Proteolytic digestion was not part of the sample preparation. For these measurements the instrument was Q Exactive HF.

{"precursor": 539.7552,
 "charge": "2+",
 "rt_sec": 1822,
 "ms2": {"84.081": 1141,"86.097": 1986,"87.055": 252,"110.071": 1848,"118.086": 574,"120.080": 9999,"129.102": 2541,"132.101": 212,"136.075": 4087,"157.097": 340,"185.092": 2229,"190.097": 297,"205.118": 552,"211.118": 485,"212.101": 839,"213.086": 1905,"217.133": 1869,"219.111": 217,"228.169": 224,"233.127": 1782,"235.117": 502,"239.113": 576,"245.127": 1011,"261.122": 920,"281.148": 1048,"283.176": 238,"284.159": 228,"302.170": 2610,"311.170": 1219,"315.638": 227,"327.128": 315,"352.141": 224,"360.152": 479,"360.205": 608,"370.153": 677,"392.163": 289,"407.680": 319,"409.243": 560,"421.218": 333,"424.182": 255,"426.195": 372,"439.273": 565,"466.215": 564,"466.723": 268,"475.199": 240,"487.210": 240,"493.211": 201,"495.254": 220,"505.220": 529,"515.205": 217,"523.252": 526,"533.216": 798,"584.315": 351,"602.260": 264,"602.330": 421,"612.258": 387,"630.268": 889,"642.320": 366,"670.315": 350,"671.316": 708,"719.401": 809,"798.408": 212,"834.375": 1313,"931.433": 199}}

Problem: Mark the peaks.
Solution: 118.086 (y1) | 205.118 (y2) | 302.170 (y3) | 671.316 (y6) | 834.375 (y7) | 931.433 (y8) | 466.215 (y8++) | 245.127 (b2) | 284.159 (y3-H2O) | 421.218 (y4-H2O) | 217.133 (a2) | 157.097 (int(PS-CO)) | 185.092 (int(PS)) | 211.118 (int(TH-CO)) | 233.127 (int(PY-CO)) | 235.117 (int(HP)) | 239.113 (int(TH)) | 261.122 (int(PY)) | 352.141 (int(MTH-H2O)) | 370.153 (int(MTH)) | 392.163 (int(PYM)) | 493.211 (int(PYMT)) | 533.216 (int(YMTH)) | 630.268 (int(PYMTH)) | 110.071 (H immonium) | 120.080 (F immonium) | 136.075 (Y immonium)

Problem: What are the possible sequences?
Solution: FPYMTHPSV
Estimated confidence: almost certain, 99%

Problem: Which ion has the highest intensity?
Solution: The ion at m/z 120.080 is F immonium, corresponding to the immonium ion of phenylalanine.

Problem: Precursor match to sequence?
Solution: The error is +0.5 ppm, given a calculated m/z of 539.7550.